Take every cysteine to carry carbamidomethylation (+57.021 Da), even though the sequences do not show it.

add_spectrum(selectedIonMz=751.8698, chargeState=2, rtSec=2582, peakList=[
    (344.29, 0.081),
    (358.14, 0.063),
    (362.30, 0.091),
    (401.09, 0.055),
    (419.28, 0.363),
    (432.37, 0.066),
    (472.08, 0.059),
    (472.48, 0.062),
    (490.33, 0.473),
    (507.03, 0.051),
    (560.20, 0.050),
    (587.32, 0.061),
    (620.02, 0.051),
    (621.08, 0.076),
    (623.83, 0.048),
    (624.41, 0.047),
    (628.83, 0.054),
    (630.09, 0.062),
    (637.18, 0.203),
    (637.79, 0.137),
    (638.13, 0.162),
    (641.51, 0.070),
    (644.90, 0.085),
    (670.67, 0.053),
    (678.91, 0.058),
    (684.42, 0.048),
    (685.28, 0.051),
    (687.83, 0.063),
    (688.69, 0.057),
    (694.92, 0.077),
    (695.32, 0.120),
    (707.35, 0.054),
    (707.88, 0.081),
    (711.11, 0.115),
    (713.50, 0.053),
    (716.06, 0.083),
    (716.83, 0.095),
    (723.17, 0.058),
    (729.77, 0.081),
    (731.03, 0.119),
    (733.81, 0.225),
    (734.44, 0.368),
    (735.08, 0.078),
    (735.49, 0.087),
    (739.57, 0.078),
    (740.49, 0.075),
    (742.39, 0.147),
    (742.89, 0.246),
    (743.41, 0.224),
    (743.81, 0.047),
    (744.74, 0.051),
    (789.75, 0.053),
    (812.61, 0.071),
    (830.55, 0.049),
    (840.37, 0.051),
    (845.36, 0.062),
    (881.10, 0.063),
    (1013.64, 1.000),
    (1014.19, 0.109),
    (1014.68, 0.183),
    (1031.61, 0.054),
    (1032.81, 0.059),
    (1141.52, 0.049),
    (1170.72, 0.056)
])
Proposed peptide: (+42.01)-ATFGAPATANSNPNK
ID confidence: 99%
Runners-up: none close
Modifications: acetylation on the N-terminus
Molecular formula: C64H99N19O23
Explained intensity: 40%
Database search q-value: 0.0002
Protein: Protein RAE1 (RAE1, Q38942)
Protein positions: 2-16
Order taken from the database: T8-A9, N10-S11, P13-K15
Annotation: {"358.14": "y(3)+", "845.36": "y(8)+", "1013.64": "y(10)+", "1141.52": "y(12)+", "644.90": "y(13)++", "695.32": "y(14)++", "362.30": "b(3)+", "419.28": "b(4)+", "490.33": "b(5)+", "587.32": "b(6)+", "830.55": "b(9)+", "1031.61": "b(11)+", "344.29": "b(3)-H2O+", "812.61": "b(9)-H2O+", "742.89": "p-H2O++"}

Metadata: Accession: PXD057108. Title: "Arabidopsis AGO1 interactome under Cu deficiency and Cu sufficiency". Source organism: Arabidopsis thaliana. Enzyme used for proteolysis: trypsin. Fragmentation was carried out by CID, with Orbitrap Fusion as the instrument. The fragment scans are low resolution (about ±0.5 m/z).